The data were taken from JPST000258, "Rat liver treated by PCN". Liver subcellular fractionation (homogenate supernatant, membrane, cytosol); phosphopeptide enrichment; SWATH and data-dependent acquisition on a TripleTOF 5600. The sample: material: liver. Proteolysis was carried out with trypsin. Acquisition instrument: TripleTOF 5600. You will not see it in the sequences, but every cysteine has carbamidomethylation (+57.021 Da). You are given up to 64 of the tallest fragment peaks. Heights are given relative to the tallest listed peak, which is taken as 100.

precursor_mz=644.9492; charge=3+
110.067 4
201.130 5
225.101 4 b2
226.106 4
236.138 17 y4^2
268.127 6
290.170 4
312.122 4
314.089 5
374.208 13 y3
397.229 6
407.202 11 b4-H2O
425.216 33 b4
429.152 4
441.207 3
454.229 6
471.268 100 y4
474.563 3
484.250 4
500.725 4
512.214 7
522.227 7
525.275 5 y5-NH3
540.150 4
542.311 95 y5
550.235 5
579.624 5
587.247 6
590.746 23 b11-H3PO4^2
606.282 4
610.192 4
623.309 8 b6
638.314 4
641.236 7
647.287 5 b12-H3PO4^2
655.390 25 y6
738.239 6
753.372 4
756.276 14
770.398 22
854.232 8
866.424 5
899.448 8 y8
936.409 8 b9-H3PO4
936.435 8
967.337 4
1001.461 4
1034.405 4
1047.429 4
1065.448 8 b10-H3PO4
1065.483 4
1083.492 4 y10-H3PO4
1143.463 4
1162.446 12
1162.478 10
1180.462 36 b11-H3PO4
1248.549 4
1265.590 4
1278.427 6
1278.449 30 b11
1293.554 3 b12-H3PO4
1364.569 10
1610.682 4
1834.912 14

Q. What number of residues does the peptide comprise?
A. Its length is 17 residues.

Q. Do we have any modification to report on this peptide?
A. Yes, as follows: phosphorylation on S8.

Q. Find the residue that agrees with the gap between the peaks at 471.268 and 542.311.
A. The gap comes to 71.043. The residue that fits is alanine (A), residue mass 71.037.

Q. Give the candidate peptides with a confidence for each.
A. HSSLPTES[+79.9663]DEDIAPAQR
Est. probability: 0.95

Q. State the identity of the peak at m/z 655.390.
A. At m/z 655.390: y6, corresponding to the last 6 residues (IAPAQR), charge 1+.

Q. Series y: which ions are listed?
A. y3, y4, y5, y6 and y8.